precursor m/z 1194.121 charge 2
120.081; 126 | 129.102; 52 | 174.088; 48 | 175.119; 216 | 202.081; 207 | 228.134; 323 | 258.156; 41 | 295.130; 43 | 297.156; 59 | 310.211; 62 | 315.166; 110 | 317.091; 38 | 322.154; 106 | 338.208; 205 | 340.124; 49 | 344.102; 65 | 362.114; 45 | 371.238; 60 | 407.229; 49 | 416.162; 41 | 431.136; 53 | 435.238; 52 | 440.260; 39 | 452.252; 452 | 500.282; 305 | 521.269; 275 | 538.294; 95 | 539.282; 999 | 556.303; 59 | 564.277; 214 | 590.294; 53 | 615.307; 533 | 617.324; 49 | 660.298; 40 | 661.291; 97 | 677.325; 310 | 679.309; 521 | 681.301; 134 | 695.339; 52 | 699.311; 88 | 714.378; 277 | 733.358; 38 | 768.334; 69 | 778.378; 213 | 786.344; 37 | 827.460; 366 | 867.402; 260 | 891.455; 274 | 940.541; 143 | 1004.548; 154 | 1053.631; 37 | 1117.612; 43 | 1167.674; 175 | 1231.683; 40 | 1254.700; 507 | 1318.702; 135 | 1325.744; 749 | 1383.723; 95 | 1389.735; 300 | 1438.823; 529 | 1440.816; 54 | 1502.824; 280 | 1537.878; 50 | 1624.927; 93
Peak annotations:
ion	m/z
y1	175.119
y2	322.154
y3	435.238
y4	564.277
y5	679.309
y6	778.378
y7	891.455
y8	1004.548
y10	1231.683
y11	1318.702
y12	1389.735
y13	1502.824
b3	338.208
b4	452.252
b5	539.282
b6	699.311
b7	786.344
y2-CH4SO	258.156
y3-CH4SO	371.238
y4-CH4SO	500.282
y5-CH4SO	615.307
y5-H2O	661.291
y6-CH4SO	714.378
y7-CH4SO	827.460
y8-CH4SO	940.541
y9-CH4SO	1053.631
y10-CH4SO	1167.674
y11-CH4SO	1254.700
y12-CH4SO	1325.744
y13-CH4SO	1438.823
y15-CH4SO	1624.927
b5-H2O	521.269
b6-H2O	681.301
b7-H2O	768.334
b8-H2O	867.402
a3	310.211
internal NS-CO	174.088
internal NS	202.081
internal IN	228.134
internal INS-H2O	297.156
internal INS	315.166
internal NSC(cam)-H2O	344.102
internal NSC(cam)	362.114
Potential peptides:
  (pyro)-QIINSC(cam)SVIASNLLLVDEIM(ox)R (weak)
  (pyro)-QILNSC(cam)SVIASNLLLVDEIM(ox)R (weak)
Measured neutral mass: 2386.227 Da

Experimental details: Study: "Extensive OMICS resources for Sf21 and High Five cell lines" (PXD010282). The study covers Spodoptera frugiperda and Trichoplusia ni. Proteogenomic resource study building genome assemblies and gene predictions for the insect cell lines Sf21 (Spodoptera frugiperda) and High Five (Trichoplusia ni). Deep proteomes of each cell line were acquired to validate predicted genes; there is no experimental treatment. The sample was digested using trypsin. These are deconvoluted peaks, so an ion of higher charge, the precursor included, can appear at its 1+ m/z.